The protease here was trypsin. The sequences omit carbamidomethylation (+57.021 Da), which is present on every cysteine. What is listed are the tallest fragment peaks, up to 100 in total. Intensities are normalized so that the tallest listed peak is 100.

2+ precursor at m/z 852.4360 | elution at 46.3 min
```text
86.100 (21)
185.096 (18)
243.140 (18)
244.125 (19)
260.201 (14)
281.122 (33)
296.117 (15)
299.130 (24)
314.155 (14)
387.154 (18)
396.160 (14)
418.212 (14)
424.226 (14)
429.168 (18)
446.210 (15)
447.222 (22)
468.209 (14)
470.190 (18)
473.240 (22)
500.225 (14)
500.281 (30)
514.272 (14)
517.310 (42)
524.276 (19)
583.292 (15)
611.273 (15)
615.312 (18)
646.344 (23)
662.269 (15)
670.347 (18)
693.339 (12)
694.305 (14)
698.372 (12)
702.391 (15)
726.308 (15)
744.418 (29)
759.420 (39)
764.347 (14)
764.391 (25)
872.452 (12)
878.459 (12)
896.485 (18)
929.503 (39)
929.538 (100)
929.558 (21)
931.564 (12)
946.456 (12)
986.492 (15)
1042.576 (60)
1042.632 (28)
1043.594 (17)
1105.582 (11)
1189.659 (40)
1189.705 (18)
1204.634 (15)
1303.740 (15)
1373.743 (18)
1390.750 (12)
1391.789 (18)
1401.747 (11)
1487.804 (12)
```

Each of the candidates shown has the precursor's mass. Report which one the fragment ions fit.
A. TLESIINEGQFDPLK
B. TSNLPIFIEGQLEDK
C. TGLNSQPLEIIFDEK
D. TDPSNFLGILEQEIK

Answer: D, TDPSNFLGILEQEIK. Matched b and y ion counts: 1 for A, 1 for B, 1 for C and 11 for D.

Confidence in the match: very high
Assignments: y8 (929.538), y4 (517.310), y6 (759.420), y4-NH3 (500.281), y13++ (744.418), y9 (1042.632), y5 (646.344), immonium L/I (86.100), int EQE (387.154), y10 (1189.705), y12-NH3 (1373.743), int PSNF (446.210), b6 (662.269), y11 (1303.740), y2 (260.201), y12 (1390.750), y13 (1487.804)